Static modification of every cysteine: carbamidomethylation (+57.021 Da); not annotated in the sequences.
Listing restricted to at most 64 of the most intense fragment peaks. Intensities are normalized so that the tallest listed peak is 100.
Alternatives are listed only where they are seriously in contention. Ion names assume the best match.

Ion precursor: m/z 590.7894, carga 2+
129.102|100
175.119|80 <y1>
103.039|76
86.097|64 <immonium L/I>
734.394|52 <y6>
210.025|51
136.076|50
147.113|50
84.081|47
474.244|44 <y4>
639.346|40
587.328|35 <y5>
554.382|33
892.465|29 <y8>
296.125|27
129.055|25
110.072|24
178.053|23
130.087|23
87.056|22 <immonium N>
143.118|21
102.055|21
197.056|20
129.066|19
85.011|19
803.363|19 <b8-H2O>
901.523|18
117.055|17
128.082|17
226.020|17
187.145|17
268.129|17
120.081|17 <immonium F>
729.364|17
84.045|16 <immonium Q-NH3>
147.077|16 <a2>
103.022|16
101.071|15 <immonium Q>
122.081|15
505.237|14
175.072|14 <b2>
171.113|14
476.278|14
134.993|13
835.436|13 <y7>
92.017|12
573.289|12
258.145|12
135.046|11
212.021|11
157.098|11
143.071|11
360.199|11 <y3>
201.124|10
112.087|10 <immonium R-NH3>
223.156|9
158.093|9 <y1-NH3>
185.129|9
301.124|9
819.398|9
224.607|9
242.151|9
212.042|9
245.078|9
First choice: SSNGTFINGQR
Assignment confidence: 99%
Precursor error: +0.8 ppm | Bonds covered: 8 of 10 | Protein: Factor arrest protein 10 (FAR10, Q06001) | Residues: 165-175 | Neutral mass: 1179.564 Da | Order not shown by the fragments: G9-Q10

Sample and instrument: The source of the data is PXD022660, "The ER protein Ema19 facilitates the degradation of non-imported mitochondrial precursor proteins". The study's record names Chlamydomonas reinhardtii and Saccharomyces cerevisiae. Sample conditions: material: cell lysate; medium: full medium with 2% glucose; extract: GFP-Trap co-immunoprecipitation, on-bead tryptic digest. Enzyme: trypsin. Recorded on Q Exactive HF. The software merged each recognised isotope cluster into one peak at charge 1.